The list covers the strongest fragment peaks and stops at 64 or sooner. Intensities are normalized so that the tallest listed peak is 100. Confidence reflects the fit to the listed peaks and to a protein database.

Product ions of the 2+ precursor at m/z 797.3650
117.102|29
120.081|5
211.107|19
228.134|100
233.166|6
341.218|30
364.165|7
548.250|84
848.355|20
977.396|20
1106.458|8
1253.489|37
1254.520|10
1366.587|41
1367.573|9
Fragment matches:
120.081  immonium F
211.107  b2-17
228.134  b2
341.218  b3
364.165  y3
548.250  y5
848.355  y8
977.396  y9
1366.587  y12
Shortlist:
- VQLFEEGQDPSGC[Carbamidomethyl]K (99%)
Mods: carbamidomethylation on C13; Formula: C67H104N18O25S; Intensity explained: 77%; Protein: Uncharacterized protein (CCNA_01632, A0A0H3C9X1); Protein positions: 132-145; Species: Caulobacter vibrioides; Precursor neutral mass: 1592.715 Da; Order taken from the database: V1-Q2, F4-E5, G7-D9, P10-S11, G12-K14

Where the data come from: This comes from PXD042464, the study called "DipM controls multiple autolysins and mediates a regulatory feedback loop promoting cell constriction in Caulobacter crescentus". Sample: Caulobacter vibrioides. Sample conditions: strain: NA1000 derivative; material: cells; extract: anti-FLAG co-immunoprecipitation after formaldehyde crosslinking. The enzyme used for digestion was trypsin. Instrument: Q Exactive Plus, HCD.